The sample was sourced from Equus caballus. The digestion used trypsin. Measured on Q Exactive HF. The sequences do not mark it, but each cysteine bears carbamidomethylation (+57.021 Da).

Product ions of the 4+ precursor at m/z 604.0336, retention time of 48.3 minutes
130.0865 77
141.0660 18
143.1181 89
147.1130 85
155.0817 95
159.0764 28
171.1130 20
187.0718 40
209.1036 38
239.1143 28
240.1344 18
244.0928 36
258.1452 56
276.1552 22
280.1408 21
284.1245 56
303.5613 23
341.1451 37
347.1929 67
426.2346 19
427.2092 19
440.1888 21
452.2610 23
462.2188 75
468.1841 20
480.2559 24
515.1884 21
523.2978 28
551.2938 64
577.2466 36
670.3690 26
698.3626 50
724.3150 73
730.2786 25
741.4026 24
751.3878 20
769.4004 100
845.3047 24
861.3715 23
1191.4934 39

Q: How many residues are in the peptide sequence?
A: It contains 24 residues.

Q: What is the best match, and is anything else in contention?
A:
1. GTLAHAFAPGEGLGGDTHFDN[Deamidated]AEK (high, 99%)

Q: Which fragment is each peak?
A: 130.0865 = y1-NH3; 141.0660 = b2-H2O; 143.1181 = int GL-CO; 147.1130 = y1; 155.0817 = int PG; 159.0764 = b2; 171.1130 = int GL; 187.0718 = int GE; 209.1036 = int AH; 239.1143 = int TH; 244.0928 = int GEG; 258.1452 = y2-H2O; 276.1552 = y2; 280.1408 = int AHA; 284.1245 = int PGE; 341.1451 = int PGEG; 347.1929 = y3; 427.2092 = int AHAF; 452.2610 = a5; 462.2188 = y4; 480.2559 = b5; 515.1884 = int HFDN[Deamidated]; 523.2978 = a6; 551.2938 = b6; 577.2466 = y5; 670.3690 = a7; 698.3626 = b7; 724.3150 = y6; 741.4026 = a8; 751.3878 = b8-H2O; 769.4004 = b8; 861.3715 = y7; 1191.4934 = y11

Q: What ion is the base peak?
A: At m/z 769.4004: b8, corresponding to the first 8 residues (GTLAHAFA), charge 1+.

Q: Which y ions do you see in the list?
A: y1, y2, y3, y4, y5, y6, y7 and y11.

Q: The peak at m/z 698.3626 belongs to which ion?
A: The peak at m/z 698.3626 is assigned to b7, which represents the first 7 residues (GTLAHAF), charge 1+.

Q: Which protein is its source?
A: Matrix metallopeptidase 20 (MMP20, F7BFH0), residues 187 to 210.